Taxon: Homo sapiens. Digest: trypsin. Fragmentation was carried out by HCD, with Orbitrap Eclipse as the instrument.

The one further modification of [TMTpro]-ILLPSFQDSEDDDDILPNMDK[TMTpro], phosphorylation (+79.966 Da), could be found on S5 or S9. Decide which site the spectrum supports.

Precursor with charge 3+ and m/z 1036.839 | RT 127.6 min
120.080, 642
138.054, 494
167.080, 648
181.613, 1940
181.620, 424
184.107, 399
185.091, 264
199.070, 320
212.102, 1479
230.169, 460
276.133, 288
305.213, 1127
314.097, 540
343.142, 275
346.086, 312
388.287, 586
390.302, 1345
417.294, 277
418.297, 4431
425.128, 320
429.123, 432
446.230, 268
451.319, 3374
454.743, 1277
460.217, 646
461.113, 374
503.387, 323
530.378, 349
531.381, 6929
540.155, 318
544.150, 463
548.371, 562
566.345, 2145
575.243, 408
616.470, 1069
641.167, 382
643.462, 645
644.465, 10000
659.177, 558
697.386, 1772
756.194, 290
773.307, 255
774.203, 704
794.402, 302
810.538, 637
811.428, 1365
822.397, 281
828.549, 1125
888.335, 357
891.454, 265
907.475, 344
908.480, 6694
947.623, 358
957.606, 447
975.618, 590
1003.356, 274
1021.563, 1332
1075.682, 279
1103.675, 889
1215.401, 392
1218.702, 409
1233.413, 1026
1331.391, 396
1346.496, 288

The modification is placed on S9, which gives [TMTpro]-ILLPSFQDS[Phospho]EDDDDILPNMDK[TMTpro]. b5 at 828.549, b6 at 975.618 and b7 at 1103.675: consistent with S9, not with S5.

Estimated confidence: very strong, 99%
What each peak is:
451.319 y1
566.345 y2
697.386 y3
811.428 y4
908.480 y5
454.743 y5++
1021.563 y6
418.297 b1
531.381 b2
644.465 b3
828.549 b5
975.618 b6
1103.675 b7
1218.702 b8
794.402 y4-NH3
891.454 y5-NH3
446.230 y5-NH3++
810.538 b5-H2O
957.606 b6-H2O
390.302 a1
503.387 a2
616.470 a3
947.623 a6
1075.682 a7
167.080 int(PS-H2O)
184.107 int(PN-CO)
185.091 int(PS)
212.102 int(PN)
276.133 int(FQ)
343.142 int(PNM)
346.086 int(DDD)
460.217 int(PSFQ)
461.113 int(DDDD)
575.243 int(PSFQD)
120.080 F immonium
305.213 tag ion